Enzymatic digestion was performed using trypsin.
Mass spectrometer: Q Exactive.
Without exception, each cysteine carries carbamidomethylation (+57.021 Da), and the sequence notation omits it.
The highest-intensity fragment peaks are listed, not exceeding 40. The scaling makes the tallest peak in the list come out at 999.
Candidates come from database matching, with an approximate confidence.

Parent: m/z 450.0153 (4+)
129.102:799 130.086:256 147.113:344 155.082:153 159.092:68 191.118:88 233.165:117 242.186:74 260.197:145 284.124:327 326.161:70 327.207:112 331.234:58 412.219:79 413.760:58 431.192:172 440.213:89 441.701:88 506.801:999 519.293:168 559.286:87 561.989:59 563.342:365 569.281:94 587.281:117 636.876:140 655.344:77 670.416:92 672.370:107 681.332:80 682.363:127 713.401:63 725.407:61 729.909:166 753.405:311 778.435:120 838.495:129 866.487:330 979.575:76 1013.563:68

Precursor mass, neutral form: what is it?
1796.032 Da. Working: subtract the proton mass 1.00728 from the m/z, then multiply by 4.

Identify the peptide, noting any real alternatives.
LKPGEFIWRPELALK
ID confidence: 99%

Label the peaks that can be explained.
129.102 (y1-H2O), 130.086 (y1-NH3), 147.113 (y1), 155.082 (int(PG)), 159.092 (immonium W), 242.186 (b2), 260.197 (y2), 284.124 (int(PGE)), 331.234 (y3), 412.219 (int(KPGE)), 413.760 (y7 2+), 431.192 (int(PGEF)), 506.801 (y8 2+), 519.293 (y13 3+), 561.989 (y14 3+), 563.342 (y9 2+), 569.281 (int(WRPE)), 636.876 (y10 2+), 655.344 (b6-NH3), 670.416 (y6), 672.370 (b6), 729.909 (y12 2+), 778.435 (y13 2+)

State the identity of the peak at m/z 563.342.
The ion y9 2+ accounts for m/z 563.342: the last 9 residues (IWRPELALK), charge 2+.

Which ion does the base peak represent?
The ion observed at m/z 506.801 is y8 2+. It represents the last 8 residues (WRPELALK), charge 2+.